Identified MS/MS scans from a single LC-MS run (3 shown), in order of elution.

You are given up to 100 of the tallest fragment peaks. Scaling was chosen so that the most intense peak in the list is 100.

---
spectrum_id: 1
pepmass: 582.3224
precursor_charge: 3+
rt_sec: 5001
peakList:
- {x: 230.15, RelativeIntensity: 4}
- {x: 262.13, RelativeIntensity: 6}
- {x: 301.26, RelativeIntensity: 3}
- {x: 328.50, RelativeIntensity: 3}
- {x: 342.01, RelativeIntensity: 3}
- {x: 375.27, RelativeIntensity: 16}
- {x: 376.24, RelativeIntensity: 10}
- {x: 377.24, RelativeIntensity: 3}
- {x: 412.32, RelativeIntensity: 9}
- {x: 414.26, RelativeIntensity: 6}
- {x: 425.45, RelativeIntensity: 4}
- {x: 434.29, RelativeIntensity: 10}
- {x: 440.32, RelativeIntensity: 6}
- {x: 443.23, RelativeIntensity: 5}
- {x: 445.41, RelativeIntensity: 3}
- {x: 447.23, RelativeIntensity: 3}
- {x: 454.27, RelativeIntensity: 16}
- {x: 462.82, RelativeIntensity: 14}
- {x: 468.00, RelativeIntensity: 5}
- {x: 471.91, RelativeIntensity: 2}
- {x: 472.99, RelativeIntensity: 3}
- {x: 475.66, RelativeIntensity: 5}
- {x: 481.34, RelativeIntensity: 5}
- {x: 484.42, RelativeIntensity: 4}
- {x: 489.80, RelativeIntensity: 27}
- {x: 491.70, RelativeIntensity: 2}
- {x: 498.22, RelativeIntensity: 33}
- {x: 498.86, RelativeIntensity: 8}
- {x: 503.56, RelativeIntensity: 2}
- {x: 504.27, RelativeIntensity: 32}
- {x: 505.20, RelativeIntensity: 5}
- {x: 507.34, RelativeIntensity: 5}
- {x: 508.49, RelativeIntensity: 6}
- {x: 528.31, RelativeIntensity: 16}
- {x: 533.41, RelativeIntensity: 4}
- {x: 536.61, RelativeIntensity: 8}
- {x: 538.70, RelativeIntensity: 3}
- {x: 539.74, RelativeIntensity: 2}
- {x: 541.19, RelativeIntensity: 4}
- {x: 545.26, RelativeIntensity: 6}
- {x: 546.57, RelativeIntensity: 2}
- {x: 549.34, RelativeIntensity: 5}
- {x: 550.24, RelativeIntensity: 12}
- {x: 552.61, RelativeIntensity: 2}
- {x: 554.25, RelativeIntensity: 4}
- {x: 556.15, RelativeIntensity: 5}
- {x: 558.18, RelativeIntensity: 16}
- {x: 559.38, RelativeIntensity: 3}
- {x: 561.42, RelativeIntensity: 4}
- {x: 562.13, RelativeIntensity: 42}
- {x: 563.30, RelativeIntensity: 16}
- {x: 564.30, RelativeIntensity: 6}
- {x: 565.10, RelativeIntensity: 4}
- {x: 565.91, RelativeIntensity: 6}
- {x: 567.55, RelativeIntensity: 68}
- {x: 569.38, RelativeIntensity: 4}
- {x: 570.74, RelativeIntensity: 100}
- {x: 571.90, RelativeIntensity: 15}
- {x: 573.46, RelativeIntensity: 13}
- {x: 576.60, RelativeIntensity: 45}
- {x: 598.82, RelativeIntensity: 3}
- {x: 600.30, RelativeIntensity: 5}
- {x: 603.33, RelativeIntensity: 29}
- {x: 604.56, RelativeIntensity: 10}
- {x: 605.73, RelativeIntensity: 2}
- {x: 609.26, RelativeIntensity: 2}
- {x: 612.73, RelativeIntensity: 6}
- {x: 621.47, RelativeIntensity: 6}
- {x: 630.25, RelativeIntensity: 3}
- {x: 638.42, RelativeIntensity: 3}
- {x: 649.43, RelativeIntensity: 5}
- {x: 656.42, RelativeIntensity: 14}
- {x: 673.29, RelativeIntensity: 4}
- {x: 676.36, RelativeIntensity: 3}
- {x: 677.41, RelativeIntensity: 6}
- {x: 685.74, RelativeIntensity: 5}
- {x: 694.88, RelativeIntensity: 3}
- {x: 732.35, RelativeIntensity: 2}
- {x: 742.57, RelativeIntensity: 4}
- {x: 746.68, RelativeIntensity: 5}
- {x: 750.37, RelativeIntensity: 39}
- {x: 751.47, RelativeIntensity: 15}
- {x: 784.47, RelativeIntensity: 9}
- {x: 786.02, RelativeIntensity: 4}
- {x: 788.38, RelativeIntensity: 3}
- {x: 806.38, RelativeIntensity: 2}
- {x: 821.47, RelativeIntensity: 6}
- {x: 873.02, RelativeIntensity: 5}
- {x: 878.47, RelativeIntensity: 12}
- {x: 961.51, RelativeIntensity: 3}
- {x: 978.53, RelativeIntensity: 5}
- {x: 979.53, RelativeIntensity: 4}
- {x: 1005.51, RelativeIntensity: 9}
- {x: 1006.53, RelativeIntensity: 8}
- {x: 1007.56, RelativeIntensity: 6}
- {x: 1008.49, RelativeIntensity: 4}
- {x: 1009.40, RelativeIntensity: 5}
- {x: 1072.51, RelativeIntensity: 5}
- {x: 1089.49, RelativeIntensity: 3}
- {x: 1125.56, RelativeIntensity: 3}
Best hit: (tmt)-AINQQT(-h2o)GAFVEISR
P(correct): 90%
What each peak is: y2 at 262.13; b1 at 301.26; y3 at 375.27; b2 at 414.26; b6^2 at 434.29; b7^2 at 462.82; y9^2 at 481.34; b8^2 at 498.22; y4 at 504.27; y4 iso1 at 505.20; b3 at 528.31; y10^2 at 545.26; parent-18^3 at 576.60; y5 at 603.33; y11^2 at 609.26; b4-18 at 638.42; b4 at 656.42; y6-18 at 732.35; y6 at 750.37; y6 iso1 at 751.47; b5 at 784.47; y7 at 821.47; y8 at 878.47; y9 at 961.51; y10 at 1089.49

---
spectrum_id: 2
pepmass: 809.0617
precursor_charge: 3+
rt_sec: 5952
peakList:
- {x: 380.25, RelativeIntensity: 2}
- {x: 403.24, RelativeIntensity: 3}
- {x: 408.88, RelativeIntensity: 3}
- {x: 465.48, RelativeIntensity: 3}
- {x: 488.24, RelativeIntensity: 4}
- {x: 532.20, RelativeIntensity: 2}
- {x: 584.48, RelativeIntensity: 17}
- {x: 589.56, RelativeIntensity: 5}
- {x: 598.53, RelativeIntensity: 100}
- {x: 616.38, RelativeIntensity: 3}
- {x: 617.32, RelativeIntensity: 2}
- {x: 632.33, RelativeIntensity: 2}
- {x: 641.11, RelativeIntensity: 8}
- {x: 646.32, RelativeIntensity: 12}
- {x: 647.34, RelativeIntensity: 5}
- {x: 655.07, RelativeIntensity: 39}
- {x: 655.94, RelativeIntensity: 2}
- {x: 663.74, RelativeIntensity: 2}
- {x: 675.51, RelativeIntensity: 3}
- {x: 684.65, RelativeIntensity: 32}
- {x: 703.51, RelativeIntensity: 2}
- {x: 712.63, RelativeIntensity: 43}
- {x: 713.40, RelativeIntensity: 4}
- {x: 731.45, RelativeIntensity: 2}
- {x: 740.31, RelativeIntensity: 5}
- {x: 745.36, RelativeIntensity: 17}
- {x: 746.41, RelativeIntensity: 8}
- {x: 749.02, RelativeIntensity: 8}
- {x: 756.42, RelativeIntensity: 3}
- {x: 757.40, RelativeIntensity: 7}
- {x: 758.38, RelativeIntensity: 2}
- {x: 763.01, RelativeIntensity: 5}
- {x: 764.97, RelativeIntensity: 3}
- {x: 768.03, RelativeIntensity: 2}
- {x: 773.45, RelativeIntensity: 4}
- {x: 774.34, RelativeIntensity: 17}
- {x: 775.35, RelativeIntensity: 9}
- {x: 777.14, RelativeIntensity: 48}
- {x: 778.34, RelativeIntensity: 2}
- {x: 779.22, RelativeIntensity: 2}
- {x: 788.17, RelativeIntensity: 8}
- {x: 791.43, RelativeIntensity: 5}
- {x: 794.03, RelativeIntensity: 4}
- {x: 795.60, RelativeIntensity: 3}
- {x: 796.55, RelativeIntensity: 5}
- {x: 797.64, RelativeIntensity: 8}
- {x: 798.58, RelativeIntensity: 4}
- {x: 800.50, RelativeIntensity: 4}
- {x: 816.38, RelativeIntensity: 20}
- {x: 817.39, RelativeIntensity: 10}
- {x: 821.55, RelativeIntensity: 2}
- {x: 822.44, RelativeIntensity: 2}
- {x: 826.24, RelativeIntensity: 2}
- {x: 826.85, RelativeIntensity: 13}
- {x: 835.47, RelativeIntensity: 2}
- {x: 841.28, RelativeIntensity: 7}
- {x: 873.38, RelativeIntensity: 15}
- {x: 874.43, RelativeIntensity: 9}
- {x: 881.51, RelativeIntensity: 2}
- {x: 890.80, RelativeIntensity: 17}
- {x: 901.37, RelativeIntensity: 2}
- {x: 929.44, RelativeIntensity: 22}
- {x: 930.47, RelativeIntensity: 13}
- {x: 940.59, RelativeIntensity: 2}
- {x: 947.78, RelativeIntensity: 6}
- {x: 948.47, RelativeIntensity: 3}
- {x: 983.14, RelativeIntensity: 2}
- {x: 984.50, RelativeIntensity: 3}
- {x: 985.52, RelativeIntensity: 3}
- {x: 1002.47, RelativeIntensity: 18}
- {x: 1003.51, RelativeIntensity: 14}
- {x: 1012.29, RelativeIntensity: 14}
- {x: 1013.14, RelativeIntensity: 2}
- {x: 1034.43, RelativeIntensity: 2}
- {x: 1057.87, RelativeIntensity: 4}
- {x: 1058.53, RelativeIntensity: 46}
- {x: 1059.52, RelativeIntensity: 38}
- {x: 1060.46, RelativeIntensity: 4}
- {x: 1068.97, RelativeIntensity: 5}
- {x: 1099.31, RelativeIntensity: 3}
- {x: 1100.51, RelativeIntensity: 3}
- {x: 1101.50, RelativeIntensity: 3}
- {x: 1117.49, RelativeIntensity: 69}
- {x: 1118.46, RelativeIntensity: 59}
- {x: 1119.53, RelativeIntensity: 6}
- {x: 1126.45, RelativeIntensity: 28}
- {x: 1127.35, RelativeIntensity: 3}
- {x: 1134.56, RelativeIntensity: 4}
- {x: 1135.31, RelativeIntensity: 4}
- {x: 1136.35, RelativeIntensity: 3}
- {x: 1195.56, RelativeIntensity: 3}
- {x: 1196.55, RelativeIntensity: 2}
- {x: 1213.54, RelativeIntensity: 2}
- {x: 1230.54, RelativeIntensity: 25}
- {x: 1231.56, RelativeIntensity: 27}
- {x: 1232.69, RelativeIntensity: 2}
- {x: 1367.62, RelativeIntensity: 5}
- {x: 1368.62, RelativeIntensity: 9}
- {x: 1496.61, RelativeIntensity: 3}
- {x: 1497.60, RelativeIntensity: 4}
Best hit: (tmt)-EQ(deam)QEAIEHIDEVQNEIDR
P(correct): 85%
Other candidates: (tmt)-EQQ(deam)EAIEHIDEVQNEIDR, probability 15%
What each peak is (first sequence): y3 at 403.24; b2 at 488.24; y4 at 532.20; b8^2 at 598.53; b3 at 616.38; y5 at 646.32; y5 iso1 at 647.34; b9^2 at 655.07; y11^2 at 684.65; b10^2 at 712.63; b4 at 745.36; b4 iso1 at 746.41; y12^2 at 749.02; y6-18 at 756.42; y6 at 774.34; y6 iso1 at 775.35; b11^2 at 777.14; b5 at 816.38; b5 iso1 at 817.39; b12^2 at 826.85; y7 at 873.38; y7 iso1 at 874.43; b13^2 at 890.80; b6 at 929.44; b6 iso1 at 930.47; y8-18 at 984.50; y8 at 1002.47; y8 iso1 at 1003.51; b15^2 at 1012.29; b7 at 1058.53; b7 iso1 at 1059.52; y9 at 1117.49; y9 iso1 at 1118.46; b17^2 at 1126.45; b8 at 1195.56; b8 iso1 at 1196.55; y10 at 1230.54; y11 at 1367.62; y12 at 1496.61

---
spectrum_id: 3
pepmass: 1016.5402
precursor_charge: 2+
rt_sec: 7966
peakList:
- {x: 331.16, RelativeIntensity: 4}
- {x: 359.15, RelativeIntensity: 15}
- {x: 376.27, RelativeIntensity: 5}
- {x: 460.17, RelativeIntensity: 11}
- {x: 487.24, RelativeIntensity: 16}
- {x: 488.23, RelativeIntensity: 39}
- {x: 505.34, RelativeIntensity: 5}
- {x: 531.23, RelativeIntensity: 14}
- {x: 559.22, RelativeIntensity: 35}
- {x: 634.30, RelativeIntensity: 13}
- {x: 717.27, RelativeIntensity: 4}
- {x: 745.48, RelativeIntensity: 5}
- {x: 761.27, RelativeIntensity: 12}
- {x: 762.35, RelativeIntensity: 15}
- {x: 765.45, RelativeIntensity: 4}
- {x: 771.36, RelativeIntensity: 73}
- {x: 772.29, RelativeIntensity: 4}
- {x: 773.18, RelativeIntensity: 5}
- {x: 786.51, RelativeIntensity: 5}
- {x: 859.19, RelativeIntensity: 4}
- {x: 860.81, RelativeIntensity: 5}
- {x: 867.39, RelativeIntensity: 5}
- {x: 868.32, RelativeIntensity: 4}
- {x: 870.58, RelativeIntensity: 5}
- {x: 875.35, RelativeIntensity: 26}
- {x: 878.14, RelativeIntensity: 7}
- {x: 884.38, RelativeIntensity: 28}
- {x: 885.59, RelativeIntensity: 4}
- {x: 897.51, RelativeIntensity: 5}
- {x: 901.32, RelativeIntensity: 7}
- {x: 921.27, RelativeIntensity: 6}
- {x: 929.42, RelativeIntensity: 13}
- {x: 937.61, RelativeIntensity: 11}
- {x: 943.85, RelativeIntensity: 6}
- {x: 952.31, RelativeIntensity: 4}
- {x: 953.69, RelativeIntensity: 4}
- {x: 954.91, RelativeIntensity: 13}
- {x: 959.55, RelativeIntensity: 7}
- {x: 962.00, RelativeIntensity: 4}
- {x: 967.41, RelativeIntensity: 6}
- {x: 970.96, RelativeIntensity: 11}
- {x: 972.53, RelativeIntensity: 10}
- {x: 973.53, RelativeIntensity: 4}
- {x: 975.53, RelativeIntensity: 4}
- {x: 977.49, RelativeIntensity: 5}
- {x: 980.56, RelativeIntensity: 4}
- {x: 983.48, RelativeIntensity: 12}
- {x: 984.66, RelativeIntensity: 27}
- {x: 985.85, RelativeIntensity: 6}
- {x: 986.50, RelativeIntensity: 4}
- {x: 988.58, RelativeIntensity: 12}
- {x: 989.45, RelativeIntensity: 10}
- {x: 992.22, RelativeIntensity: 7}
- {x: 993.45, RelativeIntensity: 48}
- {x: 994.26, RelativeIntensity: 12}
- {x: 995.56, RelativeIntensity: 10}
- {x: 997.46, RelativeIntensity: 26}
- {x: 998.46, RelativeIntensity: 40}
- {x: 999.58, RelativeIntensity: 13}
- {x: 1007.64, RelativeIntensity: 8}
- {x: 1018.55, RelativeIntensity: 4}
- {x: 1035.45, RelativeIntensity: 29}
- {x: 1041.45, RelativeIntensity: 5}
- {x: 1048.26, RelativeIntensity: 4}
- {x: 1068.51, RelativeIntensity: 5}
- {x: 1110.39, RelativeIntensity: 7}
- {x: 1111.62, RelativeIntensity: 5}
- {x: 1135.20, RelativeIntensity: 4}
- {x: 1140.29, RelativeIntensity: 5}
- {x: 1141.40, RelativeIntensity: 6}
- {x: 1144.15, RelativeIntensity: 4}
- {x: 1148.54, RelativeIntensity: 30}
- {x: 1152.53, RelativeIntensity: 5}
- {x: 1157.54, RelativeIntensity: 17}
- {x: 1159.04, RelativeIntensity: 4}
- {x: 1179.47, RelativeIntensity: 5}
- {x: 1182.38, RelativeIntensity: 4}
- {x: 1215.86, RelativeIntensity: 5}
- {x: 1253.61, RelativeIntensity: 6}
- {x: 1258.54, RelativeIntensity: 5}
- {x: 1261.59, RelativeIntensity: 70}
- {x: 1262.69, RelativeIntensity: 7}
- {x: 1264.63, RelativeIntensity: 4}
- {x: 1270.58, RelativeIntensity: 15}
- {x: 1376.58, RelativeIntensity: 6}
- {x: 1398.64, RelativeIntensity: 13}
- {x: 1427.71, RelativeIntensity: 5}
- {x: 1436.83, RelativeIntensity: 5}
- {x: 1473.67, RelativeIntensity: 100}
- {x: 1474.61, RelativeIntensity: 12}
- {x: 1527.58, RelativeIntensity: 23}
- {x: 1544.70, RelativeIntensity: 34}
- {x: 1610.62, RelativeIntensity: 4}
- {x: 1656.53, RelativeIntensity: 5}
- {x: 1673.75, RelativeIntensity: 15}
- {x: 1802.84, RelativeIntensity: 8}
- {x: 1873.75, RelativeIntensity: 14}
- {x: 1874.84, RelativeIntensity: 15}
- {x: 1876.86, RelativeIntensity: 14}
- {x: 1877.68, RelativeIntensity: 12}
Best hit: (tmt)-EEAPDILC(cam)LQET(fo)K(tmt)
P(correct): 90%
What each peak is: a1 at 331.16; b1 at 359.15; y1 at 376.27; a2 at 460.17; y2-18 at 487.24; b2 at 488.23; y2 at 505.34; a3 at 531.23; b3 at 559.22; y3 at 634.30; y4 at 762.35; b5 at 771.36; b5 iso1 at 772.29; b6-17 at 867.39; y5 at 875.35; b6 at 884.38; b7 at 997.46; parent-18^2 at 1007.64; y6 at 1035.45; y7 at 1148.54; b8 at 1157.54; y8 at 1261.59; y8 iso1 at 1262.69; b9 at 1270.58; y9 at 1376.58; b10 at 1398.64; y10 at 1473.67; y10 iso1 at 1474.61; b11 at 1527.58; y11 at 1544.70; y12 at 1673.75

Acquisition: The sample was obtained from Homo sapiens. Conditions of this sample: run type: fraction series; strain: Jurkat; material: cells; health: T-cell acute lymphoblastic leukemia cell line; time: 4 hours; tmt channels: vehicle (DMSO) x3, ALV1 1 µM, ALV2 1 µM; fraction: 1. Proteins were proteolysed with trypsin. Acquired on Orbitrap Fusion Lumos with CID. Fragment masses are of low resolution, good to about 0.5 m/z.